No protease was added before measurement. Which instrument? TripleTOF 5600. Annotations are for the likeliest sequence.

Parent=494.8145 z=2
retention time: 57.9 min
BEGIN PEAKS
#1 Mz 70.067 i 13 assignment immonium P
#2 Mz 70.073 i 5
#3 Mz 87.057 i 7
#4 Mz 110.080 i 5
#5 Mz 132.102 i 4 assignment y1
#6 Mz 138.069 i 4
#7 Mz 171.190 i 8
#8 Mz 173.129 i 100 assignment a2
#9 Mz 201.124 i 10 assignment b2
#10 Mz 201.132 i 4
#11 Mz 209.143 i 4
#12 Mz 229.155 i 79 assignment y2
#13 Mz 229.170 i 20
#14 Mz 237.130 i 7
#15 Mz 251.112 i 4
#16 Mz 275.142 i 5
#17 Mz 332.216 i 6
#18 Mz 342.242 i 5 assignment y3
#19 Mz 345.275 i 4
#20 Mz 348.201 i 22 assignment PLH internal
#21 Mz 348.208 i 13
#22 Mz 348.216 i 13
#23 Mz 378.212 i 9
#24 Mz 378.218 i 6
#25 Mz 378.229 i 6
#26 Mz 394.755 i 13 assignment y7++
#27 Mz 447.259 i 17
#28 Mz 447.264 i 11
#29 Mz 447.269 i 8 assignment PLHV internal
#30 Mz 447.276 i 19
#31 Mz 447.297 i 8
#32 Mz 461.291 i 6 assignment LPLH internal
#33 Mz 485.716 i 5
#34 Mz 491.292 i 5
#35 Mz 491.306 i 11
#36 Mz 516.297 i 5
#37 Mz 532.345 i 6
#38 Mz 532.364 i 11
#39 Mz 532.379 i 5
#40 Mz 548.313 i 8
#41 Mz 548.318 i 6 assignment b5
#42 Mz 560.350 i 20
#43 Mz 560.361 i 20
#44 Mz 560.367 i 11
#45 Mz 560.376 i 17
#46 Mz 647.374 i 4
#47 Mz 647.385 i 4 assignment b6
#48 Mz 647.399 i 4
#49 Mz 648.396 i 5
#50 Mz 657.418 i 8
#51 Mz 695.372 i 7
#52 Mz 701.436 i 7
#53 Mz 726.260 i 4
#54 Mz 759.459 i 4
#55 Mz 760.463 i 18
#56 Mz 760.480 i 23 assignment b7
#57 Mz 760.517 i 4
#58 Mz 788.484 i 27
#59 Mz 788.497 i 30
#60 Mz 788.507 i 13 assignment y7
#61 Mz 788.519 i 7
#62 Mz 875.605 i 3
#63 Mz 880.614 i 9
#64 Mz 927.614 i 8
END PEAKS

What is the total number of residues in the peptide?
Peptide length = 9 residues.

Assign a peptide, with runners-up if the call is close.
SLPLHVLPL
Conf.: 98%